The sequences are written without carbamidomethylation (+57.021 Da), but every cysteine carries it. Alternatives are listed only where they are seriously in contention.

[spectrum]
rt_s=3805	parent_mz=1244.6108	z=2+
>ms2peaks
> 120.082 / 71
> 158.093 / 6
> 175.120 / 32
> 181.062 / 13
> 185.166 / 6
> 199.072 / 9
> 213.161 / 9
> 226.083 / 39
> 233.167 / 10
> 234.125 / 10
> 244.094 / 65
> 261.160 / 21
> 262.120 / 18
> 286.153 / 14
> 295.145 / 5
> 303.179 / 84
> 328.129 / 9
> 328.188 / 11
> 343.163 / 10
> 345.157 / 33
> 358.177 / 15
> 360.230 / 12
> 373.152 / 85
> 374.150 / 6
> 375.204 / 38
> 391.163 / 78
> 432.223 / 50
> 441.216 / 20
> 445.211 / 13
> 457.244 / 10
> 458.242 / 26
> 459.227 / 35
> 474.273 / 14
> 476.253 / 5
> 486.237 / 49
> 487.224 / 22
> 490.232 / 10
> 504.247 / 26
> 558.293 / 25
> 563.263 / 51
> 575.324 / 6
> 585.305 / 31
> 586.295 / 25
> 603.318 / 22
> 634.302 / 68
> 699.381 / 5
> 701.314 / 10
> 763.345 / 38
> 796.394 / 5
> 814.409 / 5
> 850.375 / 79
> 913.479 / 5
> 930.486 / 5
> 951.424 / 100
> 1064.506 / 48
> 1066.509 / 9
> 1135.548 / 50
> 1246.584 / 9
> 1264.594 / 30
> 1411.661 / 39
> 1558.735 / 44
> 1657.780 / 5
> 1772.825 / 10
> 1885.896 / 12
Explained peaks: 175.12 y1, 303.18 y2, 432.22 y3, 563.26 y4, 634.30 y5, 763.35 y6, 850.38 y7, 951.42 y8, 1064.51 y9, 1135.55 y10, 1264.59 y11, 1411.66 y12, 1558.74 y13, 1772.83 y15, 1885.90 y16, 244.09 b2, 391.16 b3, 504.25 b4, 603.32 b5, 158.09 y1-NH3, 286.15 y2-NH3, 1246.58 y11-H2O, 226.08 b2-H2O, 373.15 b3-H2O, 486.24 b4-H2O, 487.22 b4-NH3, 585.31 b5-H2O, 586.30 b5-NH3, 699.38 b6-NH3, 814.41 b7-NH3, 913.48 b8-NH3, 476.25 a4, 575.32 a5, 185.17 LV-CO internal, 213.16 LV internal, 233.17 FL-CO internal, 234.13 NF-CO internal, 261.16 FL internal, 262.12 NF internal, 295.15 FF internal, 328.19 VLD internal, 360.23 FLV internal, 375.20 NFL internal, 474.27 NFLV internal, 120.08 imm(F)
Peptide: ENFLVLDVFFEALTSEAMEQR
Match confidence: high, 99%
Molecular formula: C112H170N26O36S; Calculated monoisotopic mass: 2487.1992 Da; Error: +3.2 ppm; Matched intensity: 85%; Cleavages seen: 18 of 20; Organism: Homo sapiens; Neutral mass: 2487.207 Da

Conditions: Source organism: Homo sapiens. Digestion: trypsin. Fragmentation = HCD.